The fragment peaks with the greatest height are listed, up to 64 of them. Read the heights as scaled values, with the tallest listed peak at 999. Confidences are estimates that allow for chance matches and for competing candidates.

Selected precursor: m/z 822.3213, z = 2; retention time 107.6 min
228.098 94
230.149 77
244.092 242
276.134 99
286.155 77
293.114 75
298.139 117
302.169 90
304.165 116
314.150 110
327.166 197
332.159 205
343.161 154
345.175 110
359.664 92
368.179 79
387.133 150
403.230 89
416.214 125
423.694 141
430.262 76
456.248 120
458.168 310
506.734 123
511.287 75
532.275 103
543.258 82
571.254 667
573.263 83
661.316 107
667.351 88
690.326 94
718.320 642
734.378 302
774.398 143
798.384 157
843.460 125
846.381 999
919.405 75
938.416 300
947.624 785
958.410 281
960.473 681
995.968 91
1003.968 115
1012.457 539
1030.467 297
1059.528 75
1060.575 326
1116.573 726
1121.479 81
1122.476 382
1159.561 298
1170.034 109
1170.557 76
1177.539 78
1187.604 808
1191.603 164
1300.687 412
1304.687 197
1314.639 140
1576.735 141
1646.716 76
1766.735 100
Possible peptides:
1) DDYEYC(+57.02)MSEYLR	0.90
Mods: carbamidomethylation on C6 | Theoretical neutral mass: 1642.6280 Da | Backbone bonds with an ion: 4 of 11 | Protein: Geranylgeranyl transferase type-2 subunit beta (Rabggtb, Q08603) | Neutral mass: 1642.628 Da | Residues whose order the peaks leave open: D1-E4, S8-R12
Fragment matches: 667.351 = y5; 798.384 = y6; 958.410 = y7; 1121.479 = y8
Further peaks fit a co-eluting peptide: GTSVIAGVWLEEAGQK/2 at m/z 822.93, with 345.175 = b4; 403.230 = y4; 532.275 = y5; 661.316 = y6; 774.398 = y7; 960.473 = y8; 1116.573 = y10; 1187.604 = y11; 1300.687 = y12

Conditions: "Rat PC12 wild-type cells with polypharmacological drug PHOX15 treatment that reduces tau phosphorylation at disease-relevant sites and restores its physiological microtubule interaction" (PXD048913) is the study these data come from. Source species: Rattus norvegicus. Protein cleavage by trypsin. Source instrument: Q Exactive.